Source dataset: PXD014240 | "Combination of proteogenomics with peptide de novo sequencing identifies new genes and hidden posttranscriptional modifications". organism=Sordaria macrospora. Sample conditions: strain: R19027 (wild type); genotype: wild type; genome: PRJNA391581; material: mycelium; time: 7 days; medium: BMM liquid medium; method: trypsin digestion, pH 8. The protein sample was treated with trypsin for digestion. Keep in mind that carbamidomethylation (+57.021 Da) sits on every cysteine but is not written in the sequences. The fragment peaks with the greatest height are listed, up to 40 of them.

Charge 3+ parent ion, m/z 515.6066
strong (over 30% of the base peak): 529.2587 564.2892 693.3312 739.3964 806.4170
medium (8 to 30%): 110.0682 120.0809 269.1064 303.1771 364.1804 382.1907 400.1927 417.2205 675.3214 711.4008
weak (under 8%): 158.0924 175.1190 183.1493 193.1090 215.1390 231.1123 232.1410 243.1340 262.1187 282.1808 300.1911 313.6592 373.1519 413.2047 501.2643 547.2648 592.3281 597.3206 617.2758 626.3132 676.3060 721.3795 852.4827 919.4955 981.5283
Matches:
1. HMIFPLLEFNAGR (99%)
Modified residues: none; Calculated mass: 1543.7970 Da; Error: +0.7 ppm; Intensity explained: 92%; Backbone bonds with an ion: 11 of 12; Protein: Eukaryotic translation initiation factor 3 subunit E (INT6, A0A8S9A3I4); Protein positions: 31-43; Neutral mass: 1543.798 Da; Order not shown by the fragments: H1-M2
Annotated peaks:
120.0809: imm. F
158.0924: y1-NH3
175.1190: y1
215.1390: LE-CO internal
232.1410: y2
243.1340: LE internal
262.1187: FN internal
269.1064: b2
303.1771: y3
313.6592: b5++
364.1804: b3-H2O
382.1907: b3
400.1927: y4-NH3
417.2205: y4
501.2643: a4
529.2587: b4
547.2648: y5-NH3
564.2892: y5
626.3132: b5
675.3214: y6-H2O
676.3060: y6-NH3
693.3312: y6
711.4008: a6
721.3795: b6-H2O
739.3964: b6
806.4170: y7
852.4827: b7
919.4955: y8
981.5283: b8